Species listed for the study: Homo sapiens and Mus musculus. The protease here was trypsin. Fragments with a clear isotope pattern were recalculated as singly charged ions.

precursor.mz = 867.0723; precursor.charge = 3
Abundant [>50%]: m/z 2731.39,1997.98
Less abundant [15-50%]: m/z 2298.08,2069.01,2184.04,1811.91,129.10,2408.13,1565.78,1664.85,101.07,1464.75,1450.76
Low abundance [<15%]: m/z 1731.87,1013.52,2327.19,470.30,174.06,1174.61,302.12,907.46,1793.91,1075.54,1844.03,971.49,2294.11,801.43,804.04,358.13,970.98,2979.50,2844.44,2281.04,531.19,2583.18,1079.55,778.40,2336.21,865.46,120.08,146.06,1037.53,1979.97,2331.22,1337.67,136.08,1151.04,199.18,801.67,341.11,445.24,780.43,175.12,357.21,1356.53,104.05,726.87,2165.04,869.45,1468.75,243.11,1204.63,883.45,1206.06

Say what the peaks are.
175.12,y1
1075.54,y9
1174.61,y10
1337.67,y11
1450.76,y12
1565.78,y13
1664.85,y14
1811.91,y15
970.98,y16^2+
1997.98,y17
2069.01,y18
2184.04,y19
2298.08,y20
174.06,b1
302.12,b2
531.19,b4
1793.91,y15-H2O
1979.97,y17-H2O
2408.13,y21-H2O
146.06,a1
243.11,internal QN
358.13,internal QND
101.07,imm Q
104.05,imm M
120.08,imm F
136.08,imm Y

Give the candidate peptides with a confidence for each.
[Acetyl]-MQNDAGEFVDLYVPRKC[Carbamidomethyl]SASNR, firm

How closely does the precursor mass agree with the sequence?
Calc. m/z 867.0724, error -0.2 ppm.